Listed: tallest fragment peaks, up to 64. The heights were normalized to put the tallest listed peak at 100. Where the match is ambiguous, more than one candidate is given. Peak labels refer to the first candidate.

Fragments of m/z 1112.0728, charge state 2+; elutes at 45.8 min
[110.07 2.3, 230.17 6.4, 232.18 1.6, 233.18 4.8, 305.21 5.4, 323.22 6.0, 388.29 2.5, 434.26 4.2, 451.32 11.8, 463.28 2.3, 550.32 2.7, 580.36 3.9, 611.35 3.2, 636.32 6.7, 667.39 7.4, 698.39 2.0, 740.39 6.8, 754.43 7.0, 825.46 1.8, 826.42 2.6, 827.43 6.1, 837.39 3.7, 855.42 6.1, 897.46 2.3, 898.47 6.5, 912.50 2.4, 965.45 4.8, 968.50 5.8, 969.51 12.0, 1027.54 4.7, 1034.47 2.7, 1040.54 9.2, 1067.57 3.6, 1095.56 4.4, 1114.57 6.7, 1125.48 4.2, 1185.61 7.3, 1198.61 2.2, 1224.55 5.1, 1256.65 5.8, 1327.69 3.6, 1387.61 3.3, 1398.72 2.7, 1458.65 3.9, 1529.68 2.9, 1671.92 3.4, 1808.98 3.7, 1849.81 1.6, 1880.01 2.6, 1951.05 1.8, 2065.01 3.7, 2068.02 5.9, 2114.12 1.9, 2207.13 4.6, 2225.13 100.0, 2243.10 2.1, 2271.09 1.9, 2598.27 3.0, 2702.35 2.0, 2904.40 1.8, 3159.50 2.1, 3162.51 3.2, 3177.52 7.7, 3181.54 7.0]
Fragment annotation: 451.32 -> y(1), 667.39 -> y(3), 754.43 -> y(4), 968.50 -> b(7), 305.21 -> whole tag, 1095.56 -> y(9)-H2O, 580.36 -> y(2), 550.32 -> b(3), 826.42 -> b(5), 912.50 -> y(6), 897.46 -> b(6), 463.28 -> b(2), 825.46 -> y(5)
Best hit: (tmtpro)-GTSFEAAAASGGSASSEK(tmtpro) - 99%
Modifications: a TMTpro tag on the N-terminus and a TMTpro tag on K18
Elemental formula: C81[13C]14H153N21[15N]4O35
Calculated mass: 2222.1312 Da
Mass error: -0.1 ppm
Intensity explained: 16%
Backbone bonds with an ion: 11 of 17
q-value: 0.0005
Species: Rattus norvegicus
Precursor neutral mass: 2222.131 Da

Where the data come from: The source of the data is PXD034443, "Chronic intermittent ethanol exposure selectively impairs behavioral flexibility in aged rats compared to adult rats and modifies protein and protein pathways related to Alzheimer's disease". The origin of the sample is Rattus norvegicus. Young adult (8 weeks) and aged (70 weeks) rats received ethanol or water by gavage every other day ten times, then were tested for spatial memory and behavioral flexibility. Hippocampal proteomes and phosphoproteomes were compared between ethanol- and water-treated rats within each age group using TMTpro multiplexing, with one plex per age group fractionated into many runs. Enzyme: trypsin. Instrument: Q Exactive HF.